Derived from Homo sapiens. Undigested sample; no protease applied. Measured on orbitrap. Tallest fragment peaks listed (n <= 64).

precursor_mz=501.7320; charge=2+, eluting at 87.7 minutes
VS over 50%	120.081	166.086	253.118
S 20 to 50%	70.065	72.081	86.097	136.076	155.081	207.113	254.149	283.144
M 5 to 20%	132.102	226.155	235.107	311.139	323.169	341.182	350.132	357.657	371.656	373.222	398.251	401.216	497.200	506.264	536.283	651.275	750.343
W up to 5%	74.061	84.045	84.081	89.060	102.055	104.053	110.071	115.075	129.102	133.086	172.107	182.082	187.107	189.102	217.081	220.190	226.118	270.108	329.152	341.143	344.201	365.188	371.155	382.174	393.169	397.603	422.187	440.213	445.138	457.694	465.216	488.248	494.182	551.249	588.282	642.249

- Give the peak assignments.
  166.086 y1
120.081 Imm-F
253.118 y2
283.144 a2
72.081 Imm-V
136.076 Imm-Y
254.149 int. PGV
155.081 int. PG
70.065 Imm-P
311.139 b2
651.275 b6
235.107 y2-H2O
341.182 int. PGVS
750.343 b7
497.200 b4
506.264 y5
350.132 int. YAD
488.248 y5-H2O
270.108 int. DPG
382.174 b3
341.143 int. ADPG
187.107 int. VS

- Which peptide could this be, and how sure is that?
  - FYADPGVSF (almost certain)

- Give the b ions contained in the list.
  b2, b3, b4, b6 and b7.

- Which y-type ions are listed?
  y1, y2 and y5.

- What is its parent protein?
  Maturin (MTURN, Q8N3F0), residues 33 to 41.

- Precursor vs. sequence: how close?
  Taking 501.7320 as the calculated m/z, the error equals 0.0 ppm.